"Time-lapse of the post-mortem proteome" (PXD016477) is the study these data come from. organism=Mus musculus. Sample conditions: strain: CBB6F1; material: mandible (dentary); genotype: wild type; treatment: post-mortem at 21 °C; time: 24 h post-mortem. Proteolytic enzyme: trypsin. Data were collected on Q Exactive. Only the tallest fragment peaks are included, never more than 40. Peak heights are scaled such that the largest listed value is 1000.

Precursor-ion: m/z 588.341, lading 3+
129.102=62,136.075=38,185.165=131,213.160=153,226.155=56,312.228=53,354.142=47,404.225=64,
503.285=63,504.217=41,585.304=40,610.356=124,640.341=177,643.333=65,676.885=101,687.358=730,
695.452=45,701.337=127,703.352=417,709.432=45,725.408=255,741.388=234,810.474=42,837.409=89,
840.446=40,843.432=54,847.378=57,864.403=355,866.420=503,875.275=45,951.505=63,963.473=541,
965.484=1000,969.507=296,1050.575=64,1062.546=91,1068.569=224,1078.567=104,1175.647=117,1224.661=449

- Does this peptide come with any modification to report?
  Modifications to report: none.

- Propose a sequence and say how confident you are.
  1. ISLPKGVVEVTHDLQK, probability 99%

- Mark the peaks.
  129.102: y1-H2O; 354.142: internal-THD; 503.285: y4; 610.356: internal-PKGVVE; 640.341: y5; 676.885: y12 2+; 695.452: b7; 725.408: y13 2+; 741.388: y6; 840.446: y7; 951.505: y8-H2O; 969.507: y8; 1050.575: y9-H2O; 1068.569: y9; 1224.661: y11

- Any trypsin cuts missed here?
  The peptide has 1, after K5.

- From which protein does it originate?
  Serpin H1 (Serpinh1, P19324), residues 303 to 318.

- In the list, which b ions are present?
  b7.

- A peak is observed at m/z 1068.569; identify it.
  m/z: 1068.569 | Ion: y9 | Description: the last 9 residues (VEVTHDLQK), charge 1+